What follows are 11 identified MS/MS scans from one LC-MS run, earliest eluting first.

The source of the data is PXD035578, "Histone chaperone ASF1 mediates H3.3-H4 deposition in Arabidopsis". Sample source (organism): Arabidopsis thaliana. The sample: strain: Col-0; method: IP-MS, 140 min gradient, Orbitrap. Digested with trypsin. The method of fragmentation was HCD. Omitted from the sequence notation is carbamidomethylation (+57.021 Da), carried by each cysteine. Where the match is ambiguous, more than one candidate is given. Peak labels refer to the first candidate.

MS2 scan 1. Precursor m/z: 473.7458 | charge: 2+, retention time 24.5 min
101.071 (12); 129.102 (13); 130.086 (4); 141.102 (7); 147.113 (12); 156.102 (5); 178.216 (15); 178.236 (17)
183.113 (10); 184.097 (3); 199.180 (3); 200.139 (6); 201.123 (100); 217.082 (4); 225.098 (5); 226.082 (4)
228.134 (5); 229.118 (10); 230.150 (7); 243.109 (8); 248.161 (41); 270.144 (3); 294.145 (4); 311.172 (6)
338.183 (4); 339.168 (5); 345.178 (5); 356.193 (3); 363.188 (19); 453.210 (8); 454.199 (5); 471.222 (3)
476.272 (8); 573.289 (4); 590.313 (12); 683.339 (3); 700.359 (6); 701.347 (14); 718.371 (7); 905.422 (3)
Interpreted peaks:
mz,ion
101.071,Imm-Q
129.102,y1-H2O
130.086,y1-NH3
147.113,y1
200.139,int(NI-CO)
201.123,a2
217.082,int(DT)
228.134,int(NI)
229.118,b2
230.150,y2-H2O
243.109,int(QN)
248.161,y2
339.168,b3-H2O
345.178,y3-H2O
356.193,int(LQN)
363.188,y3
453.210,b4-H2O
471.222,b4
476.272,y4
573.289,y5-NH3
590.313,y5
700.359,y6-H2O
701.347,y6-NH3
718.371,y6
Match: DLQNIDTK (99%)
Precursor error: +0.3 ppm

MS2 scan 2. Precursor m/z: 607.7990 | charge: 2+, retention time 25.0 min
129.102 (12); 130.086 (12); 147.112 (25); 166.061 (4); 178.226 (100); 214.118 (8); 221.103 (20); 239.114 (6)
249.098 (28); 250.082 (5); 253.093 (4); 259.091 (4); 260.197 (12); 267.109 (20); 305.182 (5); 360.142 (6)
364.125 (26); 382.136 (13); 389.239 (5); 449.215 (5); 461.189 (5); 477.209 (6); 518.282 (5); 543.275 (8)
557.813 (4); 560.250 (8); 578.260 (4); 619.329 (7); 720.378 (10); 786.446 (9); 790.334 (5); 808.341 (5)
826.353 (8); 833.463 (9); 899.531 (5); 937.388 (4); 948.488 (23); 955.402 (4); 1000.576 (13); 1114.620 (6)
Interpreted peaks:
mz,ion
129.102,y1-H2O
130.086,y1-NH3
147.112,y1
239.114,a2
249.098,b2-H2O
253.093,int(HD)
259.091,int(EE)
260.197,y2
267.109,b2
360.142,int(TEE)
364.125,b3-H2O
382.136,b3
389.239,y3
461.189,int(TTEE)
477.209,b4-H2O
518.282,y4
543.275,y9 2+
578.260,b5-H2O
619.329,y5
720.378,y6
808.341,b7-H2O
826.353,b7
833.463,y7
937.388,b8-H2O
948.488,y8
955.402,b8
Match: EHDLTTEEIK (99%)
Precursor error: +0.7 ppm
Another precursor seems to contribute: VNTLIRPDGTK, 2+, precursor 607.35. Ions: b2 214.118, y3 305.182, y7 786.446, y8 899.531, y9 1000.576, y10 1114.620

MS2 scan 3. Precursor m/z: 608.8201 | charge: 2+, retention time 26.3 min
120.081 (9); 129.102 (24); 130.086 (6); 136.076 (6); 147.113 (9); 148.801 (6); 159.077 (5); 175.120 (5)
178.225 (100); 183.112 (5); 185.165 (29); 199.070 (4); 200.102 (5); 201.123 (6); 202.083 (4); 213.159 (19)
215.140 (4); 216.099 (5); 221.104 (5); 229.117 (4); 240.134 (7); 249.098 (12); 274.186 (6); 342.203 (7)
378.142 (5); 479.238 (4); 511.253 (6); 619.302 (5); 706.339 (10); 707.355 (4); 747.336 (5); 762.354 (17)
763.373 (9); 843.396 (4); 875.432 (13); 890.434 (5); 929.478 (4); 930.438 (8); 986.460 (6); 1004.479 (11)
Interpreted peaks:
mz,ion
129.102,y1-H2O
130.086,y1-NH3
136.076,Imm-Y
147.113,y1
185.165,a2
213.159,b2
342.203,b3
511.253,y4
762.354,y7
875.432,y8
986.460,y9-H2O
1004.479,y9
Match: IVELGGHNYSK (99%)
Precursor error: +0.7 ppm

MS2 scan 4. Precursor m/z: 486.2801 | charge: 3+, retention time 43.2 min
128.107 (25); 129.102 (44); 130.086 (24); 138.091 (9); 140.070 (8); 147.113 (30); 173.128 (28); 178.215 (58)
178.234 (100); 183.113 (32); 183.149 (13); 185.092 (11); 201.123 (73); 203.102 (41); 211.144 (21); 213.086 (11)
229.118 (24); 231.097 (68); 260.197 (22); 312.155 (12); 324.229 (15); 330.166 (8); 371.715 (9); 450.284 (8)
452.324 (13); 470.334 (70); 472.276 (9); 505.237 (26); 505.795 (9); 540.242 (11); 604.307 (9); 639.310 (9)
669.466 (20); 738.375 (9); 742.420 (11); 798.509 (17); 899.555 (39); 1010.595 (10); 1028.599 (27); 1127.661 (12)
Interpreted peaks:
mz,ion
129.102,y1-H2O
130.086,y1-NH3
147.113,y1
173.128,a2
183.113,b2-H2O
183.149,int(PL-CO)
201.123,b2
203.102,int(TE-CO)
211.144,int(PL)
213.086,int(TE-H2O)
229.118,int(EV)
231.097,int(TE)
260.197,y2
312.155,b3-H2O
324.229,int(PLL)
330.166,b3
450.284,y8 2+
452.324,y4-H2O
470.334,y4
505.795,y9-H2O 2+
669.466,y6
798.509,y7
899.555,y8
1010.595,y9-H2O
1028.599,y9
1127.661,y10
Match: VTEVETEAKPLLK (99%)
Precursor error: +0.0 ppm

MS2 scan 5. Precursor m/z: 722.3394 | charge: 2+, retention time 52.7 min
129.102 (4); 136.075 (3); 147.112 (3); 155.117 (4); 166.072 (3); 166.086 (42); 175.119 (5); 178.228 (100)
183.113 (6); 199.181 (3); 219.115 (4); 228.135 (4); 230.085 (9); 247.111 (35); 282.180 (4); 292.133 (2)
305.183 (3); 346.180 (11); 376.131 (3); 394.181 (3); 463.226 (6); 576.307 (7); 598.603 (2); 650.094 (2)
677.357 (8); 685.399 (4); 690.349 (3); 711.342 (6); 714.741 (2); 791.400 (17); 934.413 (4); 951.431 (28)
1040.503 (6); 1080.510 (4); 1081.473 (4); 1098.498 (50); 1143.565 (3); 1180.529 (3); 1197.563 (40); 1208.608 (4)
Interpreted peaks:
mz,ion
175.119,y1
183.113,b2-CH4SO
219.115,a2
228.135,int(LN)
247.111,b2
282.180,b3-CH4SO
346.180,b3
376.131,int(CNT)
394.181,int(M[Oxidation]VF)
463.226,y4
576.307,y5
677.357,y6
791.400,y7
951.431,y8
1081.473,y9-NH3
1098.498,y9
1197.563,y10
Match: VM[Oxidation]VFCNTLNSSR (99%)
Precursor error: -0.3 ppm | From protein: DEAD-box ATP-dependent RNA helicase 39 (RH39, Q56X76) | Species: Arabidopsis thaliana

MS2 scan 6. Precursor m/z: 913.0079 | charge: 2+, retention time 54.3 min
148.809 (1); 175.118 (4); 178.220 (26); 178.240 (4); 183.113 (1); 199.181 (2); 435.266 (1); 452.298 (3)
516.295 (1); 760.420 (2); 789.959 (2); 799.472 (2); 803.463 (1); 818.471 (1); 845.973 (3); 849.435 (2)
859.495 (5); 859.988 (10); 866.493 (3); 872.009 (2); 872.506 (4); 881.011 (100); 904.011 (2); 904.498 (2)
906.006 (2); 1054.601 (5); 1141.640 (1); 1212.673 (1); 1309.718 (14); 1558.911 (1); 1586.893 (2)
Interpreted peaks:
mz,ion
175.118,y1
183.113,b2-CH4SO
452.298,b4-CH4SO
516.295,b4
789.959,y17 2+
799.472,y9
881.011,precursor-CH4SO 2+
904.011,precursor-H2O 2+
904.498,precursor-NH3 2+
1054.601,y12
1141.640,y13
1212.673,y14
1309.718,y15
1586.893,b18-CH4SO
Match: VM[Oxidation]LRPASPGTGVIAGGAVR (90%)
Precursor error: -1.5 ppm

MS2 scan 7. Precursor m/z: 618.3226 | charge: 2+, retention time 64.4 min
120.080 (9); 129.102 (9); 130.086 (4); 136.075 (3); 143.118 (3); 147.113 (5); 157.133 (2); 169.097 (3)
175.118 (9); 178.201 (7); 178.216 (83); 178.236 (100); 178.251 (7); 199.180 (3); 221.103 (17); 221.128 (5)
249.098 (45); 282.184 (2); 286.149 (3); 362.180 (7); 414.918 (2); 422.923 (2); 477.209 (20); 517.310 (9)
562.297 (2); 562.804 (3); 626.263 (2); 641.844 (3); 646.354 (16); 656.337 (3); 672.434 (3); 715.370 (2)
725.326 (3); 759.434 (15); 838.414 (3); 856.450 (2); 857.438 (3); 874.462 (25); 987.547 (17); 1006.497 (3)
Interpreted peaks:
mz,ion
175.118,y1
221.103,a2
249.098,b2
286.149,y2-NH3
362.180,b3
477.209,b4
517.310,y4
562.804,y9 2+
646.354,y5
759.434,y6
856.450,y7-H2O
857.438,y7-NH3
874.462,y7
987.547,y8
Match: [Gln->pyro-Glu]-QHLDIETIQR (99%)
Precursor error: +0.0 ppm

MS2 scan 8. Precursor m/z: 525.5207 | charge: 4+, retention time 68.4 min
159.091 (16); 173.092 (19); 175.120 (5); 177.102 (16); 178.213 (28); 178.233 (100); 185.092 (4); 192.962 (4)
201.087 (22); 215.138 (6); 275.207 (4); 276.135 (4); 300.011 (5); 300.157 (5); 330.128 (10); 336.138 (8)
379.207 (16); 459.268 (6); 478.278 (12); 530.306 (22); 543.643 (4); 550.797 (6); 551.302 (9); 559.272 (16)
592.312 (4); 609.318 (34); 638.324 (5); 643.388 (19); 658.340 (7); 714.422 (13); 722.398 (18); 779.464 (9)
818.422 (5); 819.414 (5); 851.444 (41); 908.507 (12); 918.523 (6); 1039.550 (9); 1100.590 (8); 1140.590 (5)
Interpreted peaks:
mz,ion
275.207,y2
559.272,b5
658.340,b6
779.464,y6
908.507,y7
1039.550,y8
1140.590,y9
Match: KTEAEVAETTMEVEYLKK (90%)
Precursor error: +1.6 ppm

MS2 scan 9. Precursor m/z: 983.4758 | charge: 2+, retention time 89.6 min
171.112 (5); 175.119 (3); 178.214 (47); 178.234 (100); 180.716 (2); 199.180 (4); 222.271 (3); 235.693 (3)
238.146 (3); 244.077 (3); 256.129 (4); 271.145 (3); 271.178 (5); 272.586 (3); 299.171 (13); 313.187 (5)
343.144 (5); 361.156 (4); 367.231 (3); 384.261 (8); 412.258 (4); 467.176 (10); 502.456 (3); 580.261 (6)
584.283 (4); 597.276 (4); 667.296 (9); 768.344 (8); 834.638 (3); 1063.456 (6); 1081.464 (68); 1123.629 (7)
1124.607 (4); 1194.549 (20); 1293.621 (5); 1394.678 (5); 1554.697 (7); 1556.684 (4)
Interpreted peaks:
mz,ion
171.112,b2
271.178,a4
299.171,b4
343.144,int(CTV-H2O)
361.156,int(CTV)
384.261,a5
412.258,b5
467.176,y3
580.261,y4
667.296,y5
768.344,y6
1063.456,y9-H2O
1081.464,y9
1194.549,y10
1293.621,y11
1394.678,y12
1554.697,y13
Match: AVAGICTVIPTDTSLCCK (99%)
Precursor error: +0.0 ppm

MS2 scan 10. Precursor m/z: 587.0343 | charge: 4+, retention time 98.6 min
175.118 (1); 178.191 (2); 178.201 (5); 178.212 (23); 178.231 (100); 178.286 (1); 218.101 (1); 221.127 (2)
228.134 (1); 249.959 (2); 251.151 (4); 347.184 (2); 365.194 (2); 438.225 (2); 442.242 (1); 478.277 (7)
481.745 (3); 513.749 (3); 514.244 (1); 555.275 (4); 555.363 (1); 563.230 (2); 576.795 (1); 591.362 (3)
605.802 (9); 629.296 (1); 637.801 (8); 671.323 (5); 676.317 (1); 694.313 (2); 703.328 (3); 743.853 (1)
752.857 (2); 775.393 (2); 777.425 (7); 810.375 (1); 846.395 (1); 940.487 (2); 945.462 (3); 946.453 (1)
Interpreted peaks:
mz,ion
175.118,y1
251.151,b2
347.184,b3-H2O
365.194,b3
442.242,y4-CH4SO
478.277,b4
591.362,b5
605.802,y11-CH4SO 2+
637.801,y11 2+
671.323,y12-CH4SO 2+
694.313,y12-H2O 2+
703.328,y12 2+
777.425,b7
940.487,b8
Match: HLNLIADYMTFSGGYRPM[Oxidation]SR (90%)
Precursor error: -0.5 ppm

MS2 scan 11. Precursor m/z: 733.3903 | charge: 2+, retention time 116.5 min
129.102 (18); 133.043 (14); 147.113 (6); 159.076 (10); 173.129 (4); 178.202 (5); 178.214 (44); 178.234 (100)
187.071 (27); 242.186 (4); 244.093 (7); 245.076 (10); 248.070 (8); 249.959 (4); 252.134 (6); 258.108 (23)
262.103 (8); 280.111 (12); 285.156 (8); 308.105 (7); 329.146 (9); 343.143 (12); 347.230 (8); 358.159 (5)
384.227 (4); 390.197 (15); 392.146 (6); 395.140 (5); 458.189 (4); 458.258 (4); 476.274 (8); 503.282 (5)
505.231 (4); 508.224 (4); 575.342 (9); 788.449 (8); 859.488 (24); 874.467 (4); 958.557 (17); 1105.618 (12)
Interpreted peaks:
mz,ion
129.102,y1-H2O
133.043,Imm-C(cam)
147.113,y1
173.129,a2
242.186,y2-H2O
285.156,int(VAN)
343.143,b3-H2O
347.230,y3
384.227,int(VANV)
395.140,int(SCF)
458.258,y4-H2O
476.274,y4
508.224,b4
575.342,y5
788.449,y7
859.488,y8
958.557,y9
1105.618,y10
Match: LSCFVANVVESLK (99%)
Precursor error: +1.0 ppm